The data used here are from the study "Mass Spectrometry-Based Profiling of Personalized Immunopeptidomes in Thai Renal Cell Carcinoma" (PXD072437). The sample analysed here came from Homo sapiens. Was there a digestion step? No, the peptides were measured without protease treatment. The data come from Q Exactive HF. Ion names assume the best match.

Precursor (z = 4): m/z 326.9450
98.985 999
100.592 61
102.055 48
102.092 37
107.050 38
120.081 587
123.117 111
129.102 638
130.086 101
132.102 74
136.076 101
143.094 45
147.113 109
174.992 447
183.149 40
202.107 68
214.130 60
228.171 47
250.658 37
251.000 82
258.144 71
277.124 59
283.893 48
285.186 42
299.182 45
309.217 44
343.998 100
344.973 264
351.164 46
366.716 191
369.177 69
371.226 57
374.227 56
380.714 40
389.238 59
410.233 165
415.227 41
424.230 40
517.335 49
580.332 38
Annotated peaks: 147.113 [y1], 389.238 [y3], 517.335 [y4], 228.171 [b2], 129.102 [y1-H2O], 130.086 [y1-NH3], 258.144 [y2-H2O], 371.226 [y3-H2O], 250.658 [y4-NH3(2+)], 580.332 [y10-NH3(2+)], 415.227 [b4-NH3], 102.055 [imm. E], 120.081 [imm. F]
Hits:
  KVFGNEIKLEK | 0.90
PTMs: none
Calculated mass: 1303.7500 Da
Error: +0.7 ppm
Matched intensity: 36%
Cleavages seen: 4 of 10